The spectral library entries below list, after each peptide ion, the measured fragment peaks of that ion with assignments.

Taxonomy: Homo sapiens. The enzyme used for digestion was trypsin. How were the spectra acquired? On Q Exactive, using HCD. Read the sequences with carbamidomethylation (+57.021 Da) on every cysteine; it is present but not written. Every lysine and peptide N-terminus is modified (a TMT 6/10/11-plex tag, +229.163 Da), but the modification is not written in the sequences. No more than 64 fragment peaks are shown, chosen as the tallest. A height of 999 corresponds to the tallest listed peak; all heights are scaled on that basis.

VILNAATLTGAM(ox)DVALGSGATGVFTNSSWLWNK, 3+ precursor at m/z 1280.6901
{230.170, 328} [whole tag]
{270.145, 87}
{301.244, 110} [a(1)]
{327.131, 78}
{329.239, 215} [b(1)]
{341.182, 39}
{370.747, 86}
{376.276, 220} [y(1)]
{398.204, 80}
{406.265, 60}
{428.178, 60}
{442.323, 208} [b(2)]
{447.785, 88}
{456.790, 104}
{490.319, 338} [y(2)]
{497.235, 62}
{499.252, 62}
{504.325, 66}
{554.850, 99}
{555.407, 153} [b(3)]
{563.856, 60}
{583.361, 78}
{669.451, 233} [b(4)]
{676.399, 516} [y(3)]
{677.917, 166}
{690.923, 63}
{703.913, 53}
{717.913, 43}
{718.409, 51}
{726.918, 272}
{740.489, 280} [b(5)]
{753.449, 138}
{762.454, 999}
{767.446, 50}
{776.451, 324}
{789.483, 282} [y(4)]
{802.967, 47}
{811.525, 357} [b(6)]
{811.970, 350}
{812.540, 69}
{868.515, 69}
{894.563, 164} [b(7)-H2O]
{912.572, 348} [b(7)]
{975.560, 138} [y(5)]
{1007.648, 159} [b(8)-H2O]
{1025.657, 154} [b(8)]
{1062.595, 118} [y(6)]
{1082.683, 42}
{1108.694, 40} [b(9)-H2O]
{1126.704, 211} [b(9)]
{1149.625, 121} [y(7)]
{1165.716, 44} [b(10)-H2O]
{1183.725, 86} [b(10)]
{1254.760, 85} [b(11)]
{1263.674, 103} [y(8)]
{1364.715, 142} [y(9)]
{1452.827, 59} [b(13)-CH4SO]
{1511.787, 160} [y(10)]
{1551.895, 48} [b(14)-CH4SO]
{1668.876, 55}
{1768.930, 41} [y(13)]
{1769.908, 46}
{2041.019, 42} [y(17)]
{2821.594, 57}
Assignment confidence: very strong

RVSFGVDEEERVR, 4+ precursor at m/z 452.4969
{120.081, 395} [immonium F]
{157.097, 49} [internal GV]
{158.092, 80} [y(1)-NH3]
{175.119, 475} [y(1)]
{193.639, 132} [b(1)²⁺]
{199.652, 200}
{207.112, 52}
{215.648, 195} [y(3)²⁺]
{217.082, 76} [internal DE-CO]
{229.176, 60}
{230.170, 358} [whole tag]
{241.081, 51}
{241.639, 49}
{245.077, 60} [internal DE]
{248.180, 399}
{257.160, 61} [y(2)-NH3]
{271.163, 57} [y(4)-H2O²⁺]
{271.655, 56} [y(4)-NH3²⁺]
{272.691, 71}
{274.187, 226} [y(2)]
{280.169, 535} [y(4)²⁺]
{344.690, 209} [y(5)²⁺]
{346.226, 93}
{369.245, 168}
{374.737, 88}
{376.276, 164}
{388.734, 364} [b(5)²⁺]
{400.206, 95} [y(6)-H2O²⁺]
{409.211, 478} [y(6)²⁺]
{413.262, 142} [y(3)-NH3]
{424.271, 280}
{430.288, 48} [y(3)]
{438.269, 160} [b(6)²⁺]
{440.318, 89}
{446.781, 71}
{447.993, 53} [prec-H2O⁴⁺]
{459.789, 149}
{466.725, 145} [y(7)²⁺]
{468.314, 142} [b(2)-NH3]
{480.777, 50}
{495.282, 50}
{495.782, 999} [b(7)²⁺]
{511.933, 63} [b(11)³⁺]
{516.258, 72} [y(8)²⁺]
{524.294, 54}
{537.335, 65}
{542.304, 170} [y(4)-NH3]
{544.770, 372} [y(9)²⁺]
{546.308, 135}
{550.956, 52}
{555.345, 266} [b(3)-NH3]
{560.304, 167} [b(8)²⁺]
{598.852, 59}
{599.348, 128}
{618.301, 88} [y(10)²⁺]
{624.822, 77} [b(9)²⁺]
{653.332, 52}
{661.820, 101} [y(11)²⁺]
{671.347, 128} [y(5)-NH3]
{702.413, 60} [b(4)-NH3]
{759.434, 137} [b(5)-NH3]
{776.466, 90} [b(5)]
{915.414, 74} [y(7)-NH3]
{990.558, 72} [b(7)]
Assignment confidence: very strong

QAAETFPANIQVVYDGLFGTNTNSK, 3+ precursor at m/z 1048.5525
{120.081, 100} [immonium F]
{136.076, 65} [immonium Y]
{141.102, 35} [internal PA-CO]
{169.097, 76} [internal PA]
{200.140, 81} [internal NI-CO]
{228.134, 108} [internal NI]
{230.170, 219} [whole tag]
{242.150, 80} [internal IQ]
{255.145, 66}
{283.140, 425} [internal PAN]
{336.119, 53} [internal YDG]
{356.193, 49} [internal NIQ]
{358.229, 69} [b(1)]
{368.229, 77}
{376.276, 159} [y(1)]
{396.225, 167} [internal PANI]
{429.266, 74} [b(2)]
{430.231, 69}
{439.235, 30}
{463.308, 168} [y(2)]
{487.759, 49}
{500.304, 92} [b(3)]
{507.257, 94}
{523.281, 39}
{524.283, 137} [internal PANIQ]
{577.351, 119} [y(3)]
{580.301, 40}
{601.349, 34} [a(4)]
{628.340, 32}
{629.346, 235} [b(4)]
{636.843, 396}
{678.401, 126} [y(4)]
{686.370, 35}
{692.362, 34}
{692.860, 34}
{702.401, 38} [a(5)]
{712.383, 105} [b(5)-H2O]
{730.394, 396} [b(5)]
{741.894, 33}
{750.407, 108}
{792.442, 147} [y(5)]
{833.437, 42}
{849.466, 128} [a(6)]
{859.451, 223} [b(6)-H2O]
{876.464, 45} [y(6)-NH3]
{877.462, 999} [b(6)]
{893.489, 121} [y(6)]
{932.504, 49} [y(7)-H2O]
{933.492, 57} [y(7)-NH3]
{950.511, 405} [y(7)]
{1045.554, 134} [b(8)]
{1080.559, 51} [y(8)-NH3]
{1097.579, 227} [y(8)]
{1159.596, 254} [b(9)]
{1250.660, 36} [y(10)-NH3]
{1267.687, 122} [y(10)]
{1272.679, 150} [b(10)]
{1382.710, 58} [y(11)]
{1400.741, 60} [b(11)]
{1499.804, 45} [b(12)]
{1545.771, 70} [y(12)]
{1644.852, 30} [y(13)]
{1645.849, 37} [y(13) iso1]
{2848.604, 55}
Assignment confidence: very strong

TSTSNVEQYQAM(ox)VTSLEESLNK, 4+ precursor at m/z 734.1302
{136.076, 74} [immonium Y]
{155.118, 49}
{173.129, 130} [internal VT-CO]
{175.119, 27}
{181.061, 29}
{199.071, 43}
{201.123, 57} [internal VT]
{226.155, 37}
{230.170, 405} [whole tag]
{240.098, 32} [internal EQ-H2O]
{241.082, 52}
{248.181, 109}
{258.108, 30} [internal EQ]
{292.129, 43} [internal QY]
{330.271, 26}
{331.217, 39} [b(1)]
{376.276, 428} [y(1)]
{410.224, 69}
{418.251, 27} [b(2)]
{466.230, 26}
{473.292, 170} [y(2)-NH3]
{474.745, 36}
{489.317, 37}
{490.319, 999} [y(2)]
{501.287, 64} [b(3)-H2O]
{519.298, 78} [b(3)]
{538.775, 25}
{566.807, 59}
{588.320, 75} [b(4)-H2O]
{590.371, 25}
{603.403, 175} [y(3)]
{606.330, 98} [b(4)]
{617.831, 25}
{620.306, 31}
{646.318, 25}
{690.435, 160} [y(4)]
{692.377, 49} [a(5)]
{720.373, 452} [b(5)]
{788.398, 55}
{791.444, 34} [a(6)]
{796.909, 185}
{819.435, 181} [b(6)]
{839.420, 34}
{847.432, 69}
{852.426, 50}
{852.925, 64}
{861.431, 146}
{881.943, 43}
{886.936, 57}
{891.450, 37}
{895.943, 108}
{904.948, 91}
{948.484, 182} [b(7)]
{952.478, 46}
{952.985, 71}
{961.493, 57}
{1017.501, 26}
{1026.008, 61}
{1076.543, 148} [b(8)]
{1239.602, 83} [b(9)]
{1367.663, 90} [b(10)]
{1438.703, 56} [b(11)]
{1539.739, 42}
{2840.958, 44}
Assignment confidence: strong